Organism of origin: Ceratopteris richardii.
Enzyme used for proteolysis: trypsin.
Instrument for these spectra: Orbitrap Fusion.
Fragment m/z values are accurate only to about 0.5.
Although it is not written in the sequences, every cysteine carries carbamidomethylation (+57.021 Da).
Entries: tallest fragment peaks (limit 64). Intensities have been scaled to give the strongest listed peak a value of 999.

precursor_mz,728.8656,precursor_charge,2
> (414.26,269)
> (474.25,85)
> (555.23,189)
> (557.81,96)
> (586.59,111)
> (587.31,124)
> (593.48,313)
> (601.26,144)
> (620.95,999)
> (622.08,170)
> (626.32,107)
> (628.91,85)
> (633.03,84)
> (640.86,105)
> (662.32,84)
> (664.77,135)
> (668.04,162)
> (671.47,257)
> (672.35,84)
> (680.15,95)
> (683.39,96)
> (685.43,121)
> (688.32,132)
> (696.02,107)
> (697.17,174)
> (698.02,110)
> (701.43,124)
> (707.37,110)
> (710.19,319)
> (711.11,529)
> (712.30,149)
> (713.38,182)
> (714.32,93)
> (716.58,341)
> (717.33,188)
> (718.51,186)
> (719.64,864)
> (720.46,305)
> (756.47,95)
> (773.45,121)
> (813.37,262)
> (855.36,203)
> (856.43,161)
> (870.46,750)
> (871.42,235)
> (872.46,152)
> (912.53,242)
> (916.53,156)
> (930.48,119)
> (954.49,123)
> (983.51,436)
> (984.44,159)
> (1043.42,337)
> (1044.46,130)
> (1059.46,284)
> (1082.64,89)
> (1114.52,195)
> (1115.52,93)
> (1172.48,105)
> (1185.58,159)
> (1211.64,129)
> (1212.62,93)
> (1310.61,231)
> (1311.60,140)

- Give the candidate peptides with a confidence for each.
  DGVAMLGGPHFEVK (99%)

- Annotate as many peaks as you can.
  p-H2O(2+) = 719.64, y8 = 870.46, y9 = 983.51, y11(2+) = 593.48, y7 = 813.37, y13(2+) = 671.47, y8 iso1 = 871.42, b13 = 1310.61, y10 = 1114.52, y11 = 1185.58, y9 iso1 = 984.44, b13 iso1 = 1311.60, b12 = 1211.64, b8 = 701.43, b6 = 587.31, b7-H2O = 626.32, y10(2+) = 557.81, b8-H2O = 683.39, y6 = 756.47, y10 iso1 = 1115.52, b12 iso1 = 1212.62, b5 = 474.25

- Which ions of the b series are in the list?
  b5, b6, b8, b12 and b13.

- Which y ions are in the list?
  y6, y7, y8, y9, y10, y11 and y13.

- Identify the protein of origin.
  Peroxidase (KP509_15G021200, A0A8T2T7L1), residues 157 to 170 (other genes whose proteins hold it: 2).

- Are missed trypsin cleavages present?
  There are none.